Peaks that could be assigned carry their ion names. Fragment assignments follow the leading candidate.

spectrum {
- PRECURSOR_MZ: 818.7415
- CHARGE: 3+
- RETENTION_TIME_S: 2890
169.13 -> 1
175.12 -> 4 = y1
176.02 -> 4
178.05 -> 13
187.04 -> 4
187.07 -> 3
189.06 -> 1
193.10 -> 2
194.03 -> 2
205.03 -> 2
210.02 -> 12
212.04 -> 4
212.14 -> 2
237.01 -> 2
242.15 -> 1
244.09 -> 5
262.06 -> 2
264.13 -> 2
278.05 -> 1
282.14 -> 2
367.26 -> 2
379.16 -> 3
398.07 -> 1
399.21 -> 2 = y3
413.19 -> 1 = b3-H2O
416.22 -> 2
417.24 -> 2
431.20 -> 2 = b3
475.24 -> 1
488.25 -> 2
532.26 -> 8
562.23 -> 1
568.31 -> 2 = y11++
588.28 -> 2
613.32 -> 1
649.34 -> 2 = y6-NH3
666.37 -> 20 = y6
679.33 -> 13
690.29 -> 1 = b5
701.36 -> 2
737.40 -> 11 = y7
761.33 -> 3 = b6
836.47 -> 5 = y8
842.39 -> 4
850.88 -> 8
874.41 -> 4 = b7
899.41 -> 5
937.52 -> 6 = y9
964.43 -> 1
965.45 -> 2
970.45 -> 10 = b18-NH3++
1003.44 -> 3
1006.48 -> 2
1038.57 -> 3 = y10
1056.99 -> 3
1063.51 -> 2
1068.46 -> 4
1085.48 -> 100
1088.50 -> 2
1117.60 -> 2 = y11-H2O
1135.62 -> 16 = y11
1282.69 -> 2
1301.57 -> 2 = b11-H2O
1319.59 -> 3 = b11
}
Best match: (+42.01)-MKEMQAIETSQPTTVAPAVHSR, 99%
Chemical formula: C103H172N30O35S2 | Monoisotopic mass: 2453.2043 Da | Mass error: -0.7 ppm | Cleavages seen: 12 of 21 | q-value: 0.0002 | Residues the ladder does not order: M1-E3, M4-Q5, E8-Q11, P17-V19, H20-S21

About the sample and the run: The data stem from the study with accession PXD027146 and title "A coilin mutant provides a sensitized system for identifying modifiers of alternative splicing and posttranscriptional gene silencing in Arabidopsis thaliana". The sample derives from Arabidopsis thaliana. Experimental condition: strain: Col-0; material: seedlings; time: 2 weeks old. The protease used was trypsin. For these measurements the instrument was Q Exactive and fragmentation was done by HCD.